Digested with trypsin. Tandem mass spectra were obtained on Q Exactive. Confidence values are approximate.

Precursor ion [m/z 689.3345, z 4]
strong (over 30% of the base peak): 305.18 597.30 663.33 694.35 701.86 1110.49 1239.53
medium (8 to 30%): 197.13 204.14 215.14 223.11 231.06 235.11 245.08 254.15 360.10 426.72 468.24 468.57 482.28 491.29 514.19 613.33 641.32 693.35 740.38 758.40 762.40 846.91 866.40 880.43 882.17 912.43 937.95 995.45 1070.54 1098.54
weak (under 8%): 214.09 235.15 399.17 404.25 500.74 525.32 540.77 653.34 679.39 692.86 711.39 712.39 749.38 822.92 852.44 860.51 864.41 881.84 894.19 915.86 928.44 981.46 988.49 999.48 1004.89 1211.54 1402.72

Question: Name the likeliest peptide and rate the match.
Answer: (-17.03)-QLTRDPWDDEIPSRYHVGDSVTGK
Reliability: confident, 99%
Runners-up: none close

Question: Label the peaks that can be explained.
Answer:
m/z 701.86: y13^2
m/z 597.30: b5
m/z 1239.53: b10
m/z 305.18: y3
m/z 1110.49: b9
m/z 694.35: b6
m/z 663.33: y7
m/z 204.14: y2
m/z 995.45: b8
m/z 880.43: b7
m/z 482.28: b4
m/z 491.29: y5
m/z 360.10: internal-DDE
m/z 245.08: internal-DE
m/z 641.32: internal-PSRYH
m/z 762.40: y8
m/z 693.35: y13-NH3^2
m/z 758.40: y14^2
m/z 197.13: a2
m/z 231.06: internal-DD
m/z 468.57: y13^3 isotope
m/z 215.14: internal-LT
m/z 468.24: y13^3
m/z 846.91: b14^2
m/z 514.19: internal-DPWD
m/z 937.95: y17^2
m/z 822.92: y15^2
m/z 1211.54: a10
m/z 692.86: y13-H2O^2
m/z 852.44: a7
m/z 928.44: b15^2
m/z 404.25: y4
m/z 399.17: internal-DPW
m/z 1402.72: y13
m/z 653.34: y12^2

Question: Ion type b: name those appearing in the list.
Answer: b4, b5, b6, b7, b8, b9, b10, b14 and b15.

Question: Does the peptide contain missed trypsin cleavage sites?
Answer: Total missed: 2 (after R4 and R14).

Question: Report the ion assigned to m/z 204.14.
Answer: m/z 204.14 corresponds to y2, i.e. the last 2 residues (GK), charge 1+.